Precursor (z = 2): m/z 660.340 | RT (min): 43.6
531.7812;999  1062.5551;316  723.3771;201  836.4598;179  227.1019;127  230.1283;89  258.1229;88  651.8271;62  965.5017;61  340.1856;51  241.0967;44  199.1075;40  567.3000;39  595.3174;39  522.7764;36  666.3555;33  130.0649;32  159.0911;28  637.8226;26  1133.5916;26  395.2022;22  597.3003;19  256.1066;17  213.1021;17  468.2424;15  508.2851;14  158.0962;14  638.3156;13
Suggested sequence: WAPELGASLGYR (0.99)
Modifications: none
Elemental formula: C61H90N16O17
Monoisotopic mass: 1318.6670 Da
Matched intensity: 94%
Measured neutral mass: 1318.665 Da
Stretches of unproven order: G10-R12
Identified fragments: 395.2022 (y3 +GYR) | 508.2851 (y4 +L) | 595.3174 (y5 +S) | 666.3555 (y6 +A) | 723.3771 (y7 +G) | 836.4598 (y8 +L) | 965.5017 (y9 +E) | 1062.5551 (y10 +P) | 531.7812 (y10^2+) | 1133.5916 (y11 +A) | 567.3000 (y11^2+) | 258.1229 (b2 +WA) | 597.3003 (b5 +PEL) | 522.7764 (y10-18^2+) | 230.1283 (a2) | 651.8271 (precursor-17^2+) | 199.1075 (int. PE-28) | 227.1019 (int. PE) | 340.1856 (int. PEL) | 468.2424 (int. PELGA) | 159.0911 (W immonium)

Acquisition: Conditions of this sample: run type: standard. Fragmentation mode: HCD. The peptides are synthetic standards.